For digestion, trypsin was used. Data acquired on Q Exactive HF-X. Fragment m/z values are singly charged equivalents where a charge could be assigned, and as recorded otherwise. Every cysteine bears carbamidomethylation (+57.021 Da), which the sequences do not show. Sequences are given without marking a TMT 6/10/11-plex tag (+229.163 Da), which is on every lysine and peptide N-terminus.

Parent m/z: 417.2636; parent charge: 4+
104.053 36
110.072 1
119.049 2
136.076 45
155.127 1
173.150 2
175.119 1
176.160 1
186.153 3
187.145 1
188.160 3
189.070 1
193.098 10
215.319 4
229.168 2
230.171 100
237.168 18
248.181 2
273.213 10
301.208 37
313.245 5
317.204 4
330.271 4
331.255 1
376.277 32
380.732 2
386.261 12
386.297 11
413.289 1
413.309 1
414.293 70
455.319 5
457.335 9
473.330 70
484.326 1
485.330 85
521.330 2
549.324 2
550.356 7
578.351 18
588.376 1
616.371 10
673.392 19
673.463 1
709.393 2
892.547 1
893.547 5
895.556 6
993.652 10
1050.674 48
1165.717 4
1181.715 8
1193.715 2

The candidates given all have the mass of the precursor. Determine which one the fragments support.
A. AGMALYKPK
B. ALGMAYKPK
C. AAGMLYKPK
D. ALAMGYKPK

The answer is D, ALAMGYKPK. Count of matched b and y ions: 7 for A, 8 for B, 7 for C and 12 for D.

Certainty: secure, 99%
Marked peaks: {"104.05": "imm. M", "136.08": "imm. Y", "189.07": "int. MG", "230.17": "intact tag", "237.17": "y2++", "273.21": "a1", "301.21": "b1", "376.28": "y1", "386.30": "a2", "414.29": "b2", "455.32": "y2-H2O", "457.34": "a3", "473.33": "y2", "485.33": "b3", "521.33": "int. YK", "578.35": "int. GYK", "588.38": "a4", "616.37": "b4", "673.39": "b5", "709.39": "int. MGYK", "993.65": "y4", "1050.67": "y5", "1165.72": "a7", "1181.72": "y6", "1193.72": "b7"}